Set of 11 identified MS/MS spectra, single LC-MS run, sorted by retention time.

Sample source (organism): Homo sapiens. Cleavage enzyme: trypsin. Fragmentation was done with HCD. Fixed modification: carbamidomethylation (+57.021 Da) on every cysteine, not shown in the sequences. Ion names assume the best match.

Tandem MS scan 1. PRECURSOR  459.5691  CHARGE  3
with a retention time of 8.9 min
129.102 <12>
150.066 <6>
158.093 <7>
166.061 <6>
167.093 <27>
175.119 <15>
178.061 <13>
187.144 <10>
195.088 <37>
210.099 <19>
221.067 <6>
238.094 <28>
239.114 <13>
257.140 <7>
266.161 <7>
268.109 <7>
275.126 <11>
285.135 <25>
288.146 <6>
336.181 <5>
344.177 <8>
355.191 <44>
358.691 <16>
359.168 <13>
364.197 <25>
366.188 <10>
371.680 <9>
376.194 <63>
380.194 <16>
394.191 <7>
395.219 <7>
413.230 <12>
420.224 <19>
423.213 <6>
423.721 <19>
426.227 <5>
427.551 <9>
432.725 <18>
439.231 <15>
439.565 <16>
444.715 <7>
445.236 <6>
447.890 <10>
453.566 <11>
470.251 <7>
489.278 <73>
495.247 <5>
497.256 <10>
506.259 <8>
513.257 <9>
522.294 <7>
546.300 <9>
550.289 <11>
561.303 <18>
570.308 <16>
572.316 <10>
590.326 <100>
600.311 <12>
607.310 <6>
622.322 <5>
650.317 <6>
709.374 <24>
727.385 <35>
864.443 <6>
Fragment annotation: 175.12 = y1 +R, 376.19 = y4 +GGS, 489.28 = y5 +I, 590.33 = y6 +T, 727.39 = y7 +H, 364.20 = y7++, 864.44 = y8 +H, 432.73 = y8++, 506.26 = y9++ +F, 570.31 = y10++ +K, 426.23 = y11+++ +H, 238.09 = b2 +[Carbamyl]-GH, 366.19 = b3 +K, 513.26 = b4 +F, 650.32 = b5 +H, 394.19 = b6++ +H, 444.72 = b7++ +T, 158.09 = y1-NH3, 359.17 = y4-NH3, 572.32 = y6-H2O, 709.37 = y7-H2O, 355.19 = y7-H2O++, 423.72 = y8-H2O++, 497.26 = y9-H2O++, 561.30 = y10-H2O++, 495.25 = b4-H2O, 210.10 = a2, 622.32 = a5, 453.57 = parent-H2O+++, 239.11 = HT internal, 257.14 = FH-CO internal, 266.16 = HK internal, 275.13 = HH internal, 285.14 = FH internal, 413.23 = HKF internal, 550.29 = HKFH internal
Possible sequences:
* [Carbamyl]-GHKFHHTIGGSR (near certain)

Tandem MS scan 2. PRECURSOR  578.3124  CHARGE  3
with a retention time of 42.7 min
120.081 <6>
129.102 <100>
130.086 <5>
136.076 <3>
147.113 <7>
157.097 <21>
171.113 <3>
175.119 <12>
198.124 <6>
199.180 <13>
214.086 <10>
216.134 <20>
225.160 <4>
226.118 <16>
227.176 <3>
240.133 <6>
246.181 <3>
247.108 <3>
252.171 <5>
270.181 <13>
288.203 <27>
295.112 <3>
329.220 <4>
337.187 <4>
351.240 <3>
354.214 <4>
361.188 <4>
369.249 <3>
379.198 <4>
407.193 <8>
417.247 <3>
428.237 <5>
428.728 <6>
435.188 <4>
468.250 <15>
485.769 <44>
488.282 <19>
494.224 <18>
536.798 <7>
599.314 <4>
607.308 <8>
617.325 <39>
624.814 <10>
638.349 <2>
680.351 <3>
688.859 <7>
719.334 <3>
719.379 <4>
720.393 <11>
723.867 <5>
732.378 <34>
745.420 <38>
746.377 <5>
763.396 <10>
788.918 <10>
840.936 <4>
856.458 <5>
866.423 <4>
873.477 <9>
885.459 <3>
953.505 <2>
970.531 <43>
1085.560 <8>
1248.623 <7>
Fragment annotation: 175.12 = y1 +R, 288.20 = y2 +L, 417.25 = y3 +E, 488.28 = y4 +A, 617.33 = y5 +E, 745.42 = y6 +K, 873.48 = y7 +Q, 970.53 = y8 +P, 485.77 = y8++, 1085.56 = y9 +D, 1248.62 = y10 +Y, 624.81 = y10++, 688.86 = y11++ +K, 732.38 = y12++ +S, 788.92 = y13++ +L, 157.10 = b1 +[Carbamyl]-L, 270.18 = b2 +L, 763.40 = b6, 599.31 = y5-H2O, 856.46 = y7-NH3, 428.24 = y7-H2O++, 428.73 = y7-NH3++, 953.51 = y8-NH3, 680.35 = y11-NH3++, 723.87 = y12-NH3++, 252.17 = b2-H2O, 746.38 = b6-NH3, 129.10 = a1, 329.22 = a3, 198.12 = PQ-CO internal, 216.13 = SK internal, 226.12 = PQ internal, 354.21 = PQK internal, 361.19 = SKY-H2O internal, 379.20 = SKY internal, 407.19 = KYD internal, 494.22 = SKYD internal, 136.08 = imm Y
Possible sequences:
* [Carbamyl]-LLSKYDPQKEAELR (near certain)

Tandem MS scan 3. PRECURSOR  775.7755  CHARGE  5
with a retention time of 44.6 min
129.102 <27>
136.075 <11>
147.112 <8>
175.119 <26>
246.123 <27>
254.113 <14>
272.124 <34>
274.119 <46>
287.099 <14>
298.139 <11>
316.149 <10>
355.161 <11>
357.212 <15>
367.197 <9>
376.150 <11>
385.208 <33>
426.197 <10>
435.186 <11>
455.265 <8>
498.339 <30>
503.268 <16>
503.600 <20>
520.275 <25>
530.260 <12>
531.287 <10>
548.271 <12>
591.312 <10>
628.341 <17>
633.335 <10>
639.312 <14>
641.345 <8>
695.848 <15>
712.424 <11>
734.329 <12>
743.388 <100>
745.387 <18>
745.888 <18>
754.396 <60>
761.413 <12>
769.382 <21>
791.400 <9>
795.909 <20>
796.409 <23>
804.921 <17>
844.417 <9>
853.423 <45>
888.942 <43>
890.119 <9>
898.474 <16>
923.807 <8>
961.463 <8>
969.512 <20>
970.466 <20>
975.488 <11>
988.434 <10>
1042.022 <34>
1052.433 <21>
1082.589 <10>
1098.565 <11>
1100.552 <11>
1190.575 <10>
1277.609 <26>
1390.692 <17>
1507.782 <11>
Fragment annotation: 175.12 = y1 +R, 761.41 = y6, 898.47 = y7 +H, 969.51 = y8 +A, 1082.59 = y9 +L, 641.35 = y11++ +QA, 1507.78 = y13 +PE, 754.40 = y13++, 503.27 = y13+++, 804.92 = y14++ +T, 1042.02 = y18++, 1098.57 = y19++ +L, 890.12 = y24+++, 923.81 = y25+++ +T, 274.12 = b2 +SW, 745.39 = y13-H2O++, 745.89 = y13-NH3++, 795.91 = y14-H2O++, 796.41 = y14-NH3++, 246.12 = a2, 298.14 = DVT-H2O internal, 316.15 = DVT internal, 355.16 = PEQ internal, 357.21 = EVK internal, 376.15 = PYD internal, 426.20 = PEQA internal, 136.08 = imm Y, 503.60 = y13+++ isotope
Possible sequences:
* SWVNQM[Oxidation]ESQTGEASKLPYDVTPEQALAHEEVKTR (very likely)

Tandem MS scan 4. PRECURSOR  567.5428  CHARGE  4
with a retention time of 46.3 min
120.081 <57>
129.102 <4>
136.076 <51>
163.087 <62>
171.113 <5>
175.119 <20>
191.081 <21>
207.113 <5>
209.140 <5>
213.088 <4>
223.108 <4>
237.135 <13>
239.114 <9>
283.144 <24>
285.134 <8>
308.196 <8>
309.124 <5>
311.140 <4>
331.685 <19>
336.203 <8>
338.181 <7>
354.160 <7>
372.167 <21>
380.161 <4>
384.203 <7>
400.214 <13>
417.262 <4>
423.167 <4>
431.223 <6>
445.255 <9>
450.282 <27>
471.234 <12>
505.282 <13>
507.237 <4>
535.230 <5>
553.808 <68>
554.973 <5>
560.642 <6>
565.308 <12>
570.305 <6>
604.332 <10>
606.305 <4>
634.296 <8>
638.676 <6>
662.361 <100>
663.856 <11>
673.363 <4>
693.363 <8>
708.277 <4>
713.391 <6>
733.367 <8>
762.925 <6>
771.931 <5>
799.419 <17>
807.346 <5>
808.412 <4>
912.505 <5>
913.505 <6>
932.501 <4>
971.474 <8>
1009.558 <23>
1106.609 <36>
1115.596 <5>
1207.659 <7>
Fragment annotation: 175.12 = y1 +R, 450.28 = y3 +FK, 565.31 = y4 +D, 662.36 = y5 +P, 331.69 = y5++, 799.42 = y6 +H, 400.21 = y6++, 912.51 = y7 +L, 1009.56 = y8 +P, 505.28 = y8++, 1106.61 = y9 +P, 553.81 = y9++, 1207.66 = y10 +T, 604.33 = y10++, 771.93 = y13++ +VVH, 560.64 = y14+++ +H, 638.68 = y16+++ +SF, 191.08 = b1 +[Carbamyl]-F, 663.86 = y11-H2O++, 713.39 = y12-H2O++, 762.93 = y13-H2O++, 423.17 = b3-H2O, 163.09 = a1, 209.14 = HV-CO internal, 213.09 = PD internal, 237.14 = HV internal, 239.11 = HT internal, 285.13 = FH internal, 308.20 = PPL internal, 336.20 = HVV internal, 338.18 = VHT internal, 372.17 = SFH internal, 384.20 = FHV internal, 445.26 = PPLH internal, 471.23 = SFHV internal, 535.23 = YSFH internal, 120.08 = imm F, 136.08 = imm Y, 913.51 = y7 isotope
Possible sequences:
* [Carbamyl]-FYSFHVVHTPPLHPDFKR (near certain)

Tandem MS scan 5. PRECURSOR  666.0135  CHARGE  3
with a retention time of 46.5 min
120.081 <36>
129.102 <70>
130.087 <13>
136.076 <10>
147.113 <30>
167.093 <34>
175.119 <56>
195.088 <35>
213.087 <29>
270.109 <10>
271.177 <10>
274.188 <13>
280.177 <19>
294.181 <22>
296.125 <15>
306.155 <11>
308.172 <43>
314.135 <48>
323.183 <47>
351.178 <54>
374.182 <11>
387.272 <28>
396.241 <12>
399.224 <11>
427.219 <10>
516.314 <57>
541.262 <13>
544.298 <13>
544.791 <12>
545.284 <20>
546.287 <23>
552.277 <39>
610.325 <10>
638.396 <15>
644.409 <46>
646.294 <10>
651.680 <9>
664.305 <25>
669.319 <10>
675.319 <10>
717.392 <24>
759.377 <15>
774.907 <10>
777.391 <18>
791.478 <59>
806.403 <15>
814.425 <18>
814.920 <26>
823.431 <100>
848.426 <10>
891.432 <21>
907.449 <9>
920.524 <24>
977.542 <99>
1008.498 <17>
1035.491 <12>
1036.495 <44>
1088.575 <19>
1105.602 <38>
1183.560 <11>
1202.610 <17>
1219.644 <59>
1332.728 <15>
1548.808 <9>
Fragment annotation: 175.12 = y1 +R, 274.19 = y2 +V, 387.27 = y3 +L, 516.31 = y4 +E, 644.41 = y5 +K, 791.48 = y6 +F, 396.24 = y6++, 920.52 = y7 +E, 977.54 = y8 +G, 1105.60 = y9 +Q, 1219.64 = y10 +N, 610.33 = y10++, 1332.73 = y11 +L, 717.39 = y12++ +T, 1548.81 = y13 +D, 774.91 = y13++, 823.43 = y14++ +P, 351.18 = b3 +[Carbamyl]-LGH, 664.31 = b6 +PDT, 777.39 = b7 +L, 891.43 = b8 +N, 1088.58 = y9-NH3, 544.30 = y9-H2O++, 544.79 = y9-NH3++, 1202.61 = y10-NH3, 814.43 = y14-H2O++, 814.92 = y14-NH3++, 646.29 = b6-H2O, 759.38 = b7-H2O, 129.10 = a1, 323.18 = a3, 167.09 = GH-CO internal, 195.09 = GH internal, 213.09 = PD internal, 296.13 = PDT-H2O internal, 314.14 = PDT internal, 427.22 = PDTL internal, 541.26 = PDTLN internal, 669.32 = PDTLNQ internal, 120.08 = imm F
Possible sequences:
* [Carbamyl]-LGHPDTLNQGEFKELVR (near certain)

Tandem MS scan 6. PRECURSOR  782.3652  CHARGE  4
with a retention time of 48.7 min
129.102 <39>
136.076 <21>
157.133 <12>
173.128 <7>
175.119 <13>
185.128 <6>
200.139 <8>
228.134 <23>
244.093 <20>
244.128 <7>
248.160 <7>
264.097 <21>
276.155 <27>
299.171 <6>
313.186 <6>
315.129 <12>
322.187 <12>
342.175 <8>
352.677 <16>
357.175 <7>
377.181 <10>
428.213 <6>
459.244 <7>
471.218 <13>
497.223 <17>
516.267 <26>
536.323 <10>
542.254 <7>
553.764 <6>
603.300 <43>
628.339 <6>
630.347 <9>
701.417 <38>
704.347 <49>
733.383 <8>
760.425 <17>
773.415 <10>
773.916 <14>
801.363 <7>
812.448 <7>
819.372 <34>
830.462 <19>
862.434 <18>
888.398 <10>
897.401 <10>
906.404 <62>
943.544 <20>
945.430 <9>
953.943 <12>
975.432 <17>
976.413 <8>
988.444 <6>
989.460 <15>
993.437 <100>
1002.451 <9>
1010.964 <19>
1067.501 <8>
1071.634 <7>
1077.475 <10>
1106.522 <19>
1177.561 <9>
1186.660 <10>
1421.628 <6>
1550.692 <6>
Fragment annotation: 175.12 = y1 +R, 322.19 = y2 +F, 459.24 = y3 +H, 516.27 = y4 +G, 603.30 = y5 +S, 704.35 = y6 +T, 352.68 = y6++, 819.37 = y7 +D, 906.40 = y8 +S, 993.44 = y9 +S, 497.22 = y9++, 1106.52 = y10 +L, 553.76 = y10++, 1177.56 = y11 +A, 1421.63 = y13 +ED, 228.13 = b2 +[Carbamyl]-AI, 342.18 = b3 +N, 471.22 = b4 +E, 542.25 = b5 +A, 1077.48 = b9, 1010.96 = b17++, 1067.50 = b18++ +L, 801.36 = y7-H2O, 888.40 = y8-H2O, 976.41 = y9-NH3, 945.43 = b8-NH3, 1002.45 = b17-NH3++, 200.14 = a2, 157.13 = AL-CO internal, 185.13 = AL internal, 244.09 = NE internal, 315.13 = NEA internal, 357.18 = INE internal, 428.21 = INEA internal, 136.08 = imm Y
Possible sequences:
* [Carbamyl]-AINEAYKEDYHKSLEDALSSDTSGHFR (near certain)

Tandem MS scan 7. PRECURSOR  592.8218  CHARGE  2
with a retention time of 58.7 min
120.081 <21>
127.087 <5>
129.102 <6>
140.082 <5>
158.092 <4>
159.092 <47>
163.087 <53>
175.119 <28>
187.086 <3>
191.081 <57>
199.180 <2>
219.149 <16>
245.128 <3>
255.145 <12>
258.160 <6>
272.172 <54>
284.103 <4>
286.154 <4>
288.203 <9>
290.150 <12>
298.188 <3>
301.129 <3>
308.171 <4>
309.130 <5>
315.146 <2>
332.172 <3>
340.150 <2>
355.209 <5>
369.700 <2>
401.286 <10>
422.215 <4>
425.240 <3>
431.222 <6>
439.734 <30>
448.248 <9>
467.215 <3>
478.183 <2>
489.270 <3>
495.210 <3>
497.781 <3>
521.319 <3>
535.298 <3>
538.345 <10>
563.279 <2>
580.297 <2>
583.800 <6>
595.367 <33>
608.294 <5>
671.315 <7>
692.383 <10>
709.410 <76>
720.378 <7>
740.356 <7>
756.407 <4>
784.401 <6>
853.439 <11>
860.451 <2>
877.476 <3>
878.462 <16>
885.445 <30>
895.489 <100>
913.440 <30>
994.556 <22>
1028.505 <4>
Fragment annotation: 175.12 = y1 +R, 288.20 = y2 +L, 401.29 = y3 +L, 538.35 = y4 +H, 595.37 = y5 +G, 298.19 = y5++, 709.41 = y6 +N, 355.21 = y6++, 895.49 = y7 +W, 448.25 = y7++, 994.56 = y8 +V, 497.78 = y8++, 191.08 = b1 +[Carbamyl]-F, 290.15 = b2 +V, 158.09 = y1-NH3, 521.32 = y4-NH3, 692.38 = y6-NH3, 878.46 = y7-NH3, 439.73 = y7-NH3++, 489.27 = y8-NH3++, 163.09 = a1, 258.16 = VW-CO internal, 286.15 = VW internal, 301.13 = WN internal, 308.17 = GHL internal, 309.13 = NGH internal, 422.22 = NGHL internal, 495.21 = WNGH internal, 120.08 = imm F, 159.09 = imm W
Possible sequences:
* [Carbamyl]-FVWNGHLLR (near certain)

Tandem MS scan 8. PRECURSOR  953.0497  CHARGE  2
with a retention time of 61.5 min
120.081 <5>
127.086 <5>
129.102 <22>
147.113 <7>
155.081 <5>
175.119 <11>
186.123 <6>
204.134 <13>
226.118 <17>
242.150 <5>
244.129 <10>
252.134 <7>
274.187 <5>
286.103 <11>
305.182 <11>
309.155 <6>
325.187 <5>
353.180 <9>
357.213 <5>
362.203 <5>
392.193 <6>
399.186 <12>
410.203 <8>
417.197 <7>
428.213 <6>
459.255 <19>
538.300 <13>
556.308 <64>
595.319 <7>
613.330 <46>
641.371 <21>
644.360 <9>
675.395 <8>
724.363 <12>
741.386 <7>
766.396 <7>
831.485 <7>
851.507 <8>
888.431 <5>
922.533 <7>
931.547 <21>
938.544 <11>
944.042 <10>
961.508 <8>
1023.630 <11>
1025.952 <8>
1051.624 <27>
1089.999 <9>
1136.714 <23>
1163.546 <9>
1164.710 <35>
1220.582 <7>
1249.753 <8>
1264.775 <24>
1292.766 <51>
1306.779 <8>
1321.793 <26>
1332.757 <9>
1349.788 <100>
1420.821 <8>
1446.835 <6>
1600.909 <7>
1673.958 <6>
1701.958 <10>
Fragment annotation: 147.11 = y1 +K, 204.13 = y2 +G, 305.18 = y3 +T, 362.20 = y4 +G, 459.26 = y5 +P, 556.31 = y6 +P, 613.33 = y7 +G, 741.39 = y8 +Q, 1420.82 = y14, 831.49 = y16++ +LQ, 244.13 = b2 +[Carbamyl]-TV, 357.21 = b3 +L, 641.37 = b5 +QR, 851.51 = b7 +PL, 938.54 = b8 +S, 1051.62 = b9 +L, 1164.71 = b10 +I, 1292.77 = b11 +Q, 1349.79 = b12 +G, 675.40 = b12++, 1446.84 = b13 +P, 1600.91 = b15 +PG, 1701.96 = b16 +T, 129.10 = y1-H2O, 186.12 = y2-H2O, 538.30 = y6-H2O, 595.32 = y7-H2O, 724.36 = y8-NH3, 226.12 = b2-H2O, 1332.76 = b12-NH3, 1023.63 = a9, 1136.71 = a10, 1264.78 = a11, 1321.79 = a12, 1673.96 = a16, 944.04 = parent-H2O++, 127.09 = GP-CO internal, 155.08 = GP internal, 242.15 = LQ internal, 252.13 = GPP internal, 309.16 = GPPG internal, 353.18 = PPGT internal, 410.20 = PPGTG internal
Possible sequences:
* [Carbamyl]-TVLQRPLSLIQGPPGTGK (near certain)

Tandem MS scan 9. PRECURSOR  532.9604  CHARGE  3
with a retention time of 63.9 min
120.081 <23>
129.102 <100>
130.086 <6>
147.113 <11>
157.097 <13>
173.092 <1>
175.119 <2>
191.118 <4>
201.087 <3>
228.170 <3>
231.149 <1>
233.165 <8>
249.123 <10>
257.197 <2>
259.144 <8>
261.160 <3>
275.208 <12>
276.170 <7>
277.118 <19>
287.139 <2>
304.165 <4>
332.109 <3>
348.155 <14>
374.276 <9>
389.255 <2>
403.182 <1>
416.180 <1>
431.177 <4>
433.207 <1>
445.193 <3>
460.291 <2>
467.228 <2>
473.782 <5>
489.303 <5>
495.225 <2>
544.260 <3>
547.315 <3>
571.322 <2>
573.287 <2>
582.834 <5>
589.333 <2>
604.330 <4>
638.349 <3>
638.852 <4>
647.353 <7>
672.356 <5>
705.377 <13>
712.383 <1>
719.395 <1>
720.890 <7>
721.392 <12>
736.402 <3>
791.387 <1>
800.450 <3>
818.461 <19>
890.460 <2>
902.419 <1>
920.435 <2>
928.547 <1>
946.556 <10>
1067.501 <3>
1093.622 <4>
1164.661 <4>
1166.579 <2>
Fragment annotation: 147.11 = y1 +K, 275.21 = y2 +K, 374.28 = y3 +V, 489.30 = y4 +D, 604.33 = y5 +D, 705.38 = y6 +T, 818.46 = y7 +L, 946.56 = y8 +K, 473.78 = y8++, 1093.62 = y9 +F, 547.32 = y9++, 1164.66 = y10 +A, 582.83 = y10++, 647.35 = y11++ +E, 720.89 = y12++ +F, 157.10 = b1 +[Carbamyl]-I, 304.17 = b2 +F, 433.21 = b3 +E, 130.09 = y1-NH3, 257.20 = y2-H2O, 800.45 = y7-H2O, 928.55 = y8-H2O, 638.35 = y11-H2O++, 712.38 = y12-NH3++, 129.10 = a1, 276.17 = a2, 173.09 = EA-CO internal, 201.09 = EA internal, 228.17 = VK internal, 249.12 = FE-CO internal, 277.12 = FE internal, 332.11 = TDD internal, 348.16 = FEA internal, 389.26 = FKL internal, 431.18 = TDDV internal, 445.19 = LTDD internal, 460.29 = AFKL internal, 495.23 = FEAF internal, 120.08 = imm F, 638.85 = y11-H2O++ isotope, 721.39 = y12++ isotope
Possible sequences:
* [Carbamyl]-IFEAFKLTDDVKK (near certain)

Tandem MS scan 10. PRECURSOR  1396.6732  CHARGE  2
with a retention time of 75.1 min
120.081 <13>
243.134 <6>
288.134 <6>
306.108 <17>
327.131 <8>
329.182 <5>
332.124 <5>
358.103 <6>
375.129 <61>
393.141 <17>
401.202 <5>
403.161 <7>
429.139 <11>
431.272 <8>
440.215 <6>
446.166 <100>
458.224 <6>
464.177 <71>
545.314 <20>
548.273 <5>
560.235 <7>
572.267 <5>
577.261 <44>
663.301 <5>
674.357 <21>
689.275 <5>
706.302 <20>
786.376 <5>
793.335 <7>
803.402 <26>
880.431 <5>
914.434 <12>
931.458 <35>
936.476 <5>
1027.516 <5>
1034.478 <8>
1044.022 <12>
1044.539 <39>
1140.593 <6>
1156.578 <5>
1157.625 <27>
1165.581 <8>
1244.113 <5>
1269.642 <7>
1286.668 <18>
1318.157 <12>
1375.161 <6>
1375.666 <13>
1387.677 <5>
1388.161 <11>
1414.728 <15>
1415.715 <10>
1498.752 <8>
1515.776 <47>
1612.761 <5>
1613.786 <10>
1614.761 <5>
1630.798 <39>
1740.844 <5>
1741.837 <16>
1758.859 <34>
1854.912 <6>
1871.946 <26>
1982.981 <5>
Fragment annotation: 431.27 = y3 +RQK, 545.31 = y4 +N, 674.36 = y5 +E, 803.40 = y6 +E, 931.46 = y7 +Q, 1044.54 = y8 +L, 1157.63 = y9 +L, 1286.67 = y10 +E, 1414.73 = y11 +Q, 1515.78 = y12 +T, 1630.80 = y13 +D, 1758.86 = y14 +Q, 1871.95 = y15 +L, 936.48 = y15++, 1044.02 = y17++ +SQ, 1244.11 = y21++, 306.11 = b2 +[Carbamyl]-DF, 393.14 = b3 +S, 464.18 = b4 +A, 577.26 = b5 +L, 706.30 = b6 +E, 793.34 = b7 +S, 1034.48 = b9 +QL, 786.38 = y6-NH3, 914.43 = y7-NH3, 1027.52 = y8-NH3, 1140.59 = y9-NH3, 1269.64 = y10-NH3, 1498.75 = y12-NH3, 1613.79 = y13-NH3, 1740.84 = y14-H2O, 1741.84 = y14-NH3, 1854.91 = y15-NH3, 1982.98 = y16-NH3, 1156.58 = y19-NH3++, 375.13 = b3-H2O, 446.17 = b4-H2O, 1388.16 = parent-NH3++, 243.13 = LE internal, 329.18 = SQL internal, 401.20 = SALE internal, 458.22 = LESQ internal, 120.08 = imm F
Possible sequences:
* [Carbamyl]-DFSALESQLQDTQELLQEENRQK (near certain)

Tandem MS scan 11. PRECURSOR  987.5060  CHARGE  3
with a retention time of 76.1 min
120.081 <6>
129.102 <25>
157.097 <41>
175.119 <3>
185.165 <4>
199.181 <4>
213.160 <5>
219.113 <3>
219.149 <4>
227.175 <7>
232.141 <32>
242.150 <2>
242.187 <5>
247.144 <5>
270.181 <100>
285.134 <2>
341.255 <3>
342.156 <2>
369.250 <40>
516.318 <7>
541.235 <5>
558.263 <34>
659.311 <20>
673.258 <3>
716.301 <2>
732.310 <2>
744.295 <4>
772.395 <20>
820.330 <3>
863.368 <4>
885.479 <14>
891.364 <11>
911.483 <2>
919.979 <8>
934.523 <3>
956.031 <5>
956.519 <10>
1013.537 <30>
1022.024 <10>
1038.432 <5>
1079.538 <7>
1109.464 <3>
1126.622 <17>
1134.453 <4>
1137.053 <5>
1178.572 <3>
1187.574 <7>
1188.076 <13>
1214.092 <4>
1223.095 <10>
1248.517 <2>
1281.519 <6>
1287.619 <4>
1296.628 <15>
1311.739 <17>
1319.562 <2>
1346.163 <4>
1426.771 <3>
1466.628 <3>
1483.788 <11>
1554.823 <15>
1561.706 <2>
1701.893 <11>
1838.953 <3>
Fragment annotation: 175.12 = y1 +R, 232.14 = y2 +G, 558.26 = y5 +PND, 659.31 = y6 +T, 772.40 = y7 +L, 885.48 = y8 +I, 956.52 = y9 +A, 1013.54 = y10 +G, 1126.62 = y11 +L, 1311.74 = y13 +GK, 1426.77 = y14 +D, 1483.79 = y15 +G, 1554.82 = y16 +A, 1701.89 = y17 +F, 1838.95 = y18 +H, 919.98 = y18++, 1022.02 = y20++ +GF, 1079.54 = y21++ +D, 1137.05 = y22++ +D, 1187.57 = y23++ +T, 1223.10 = y24++ +A, 1296.63 = y25++ +F, 1346.16 = y26++ +V, 157.10 = b1 +[Carbamyl]-L, 270.18 = b2 +L, 369.25 = b3 +V, 516.32 = b4 +F, 541.24 = y5-NH3, 1178.57 = y23-H2O++, 1214.09 = y24-H2O++, 1287.62 = y25-H2O++, 129.10 = a1, 242.19 = a2, 341.26 = a3, 185.17 = LV-CO internal, 199.18 = IL-CO internal, 213.16 = LV internal, 219.11 = FA internal, 219.15 = VF-CO internal, 227.18 = IL internal, 242.15 = LGA internal, 247.14 = VF internal, 285.13 = FH internal, 342.16 = GFH internal, 120.08 = imm F, 1188.08 = y23++ isotope
Possible sequences:
* [Carbamyl]-LLVFATDDGFHFAGDGKLGAILTPNDGR (near certain)